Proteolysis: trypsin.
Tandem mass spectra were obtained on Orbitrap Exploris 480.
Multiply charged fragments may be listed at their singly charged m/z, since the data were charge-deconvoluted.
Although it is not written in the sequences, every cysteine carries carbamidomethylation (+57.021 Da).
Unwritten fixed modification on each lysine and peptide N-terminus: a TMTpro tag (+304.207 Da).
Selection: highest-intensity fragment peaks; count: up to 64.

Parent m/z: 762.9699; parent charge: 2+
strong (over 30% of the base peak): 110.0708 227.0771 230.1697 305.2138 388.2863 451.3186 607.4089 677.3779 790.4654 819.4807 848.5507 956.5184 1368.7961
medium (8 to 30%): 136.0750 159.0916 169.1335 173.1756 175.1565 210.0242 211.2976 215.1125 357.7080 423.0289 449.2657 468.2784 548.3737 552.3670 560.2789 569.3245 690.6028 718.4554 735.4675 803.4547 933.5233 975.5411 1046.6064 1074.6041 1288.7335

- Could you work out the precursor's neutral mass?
  Taking the proton mass 1.00728 off the m/z and then multiplying by 2 gives 1523.925 Da.

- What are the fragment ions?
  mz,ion
451.32,y1
607.41,y3
735.47,y4
848.55,y5
449.27,b2
677.38,b4
790.47,b5
975.54,b7
1074.60,b8
305.21,cleaved tag

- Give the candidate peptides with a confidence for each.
  GSLDLQGVK
Confidence: 0.90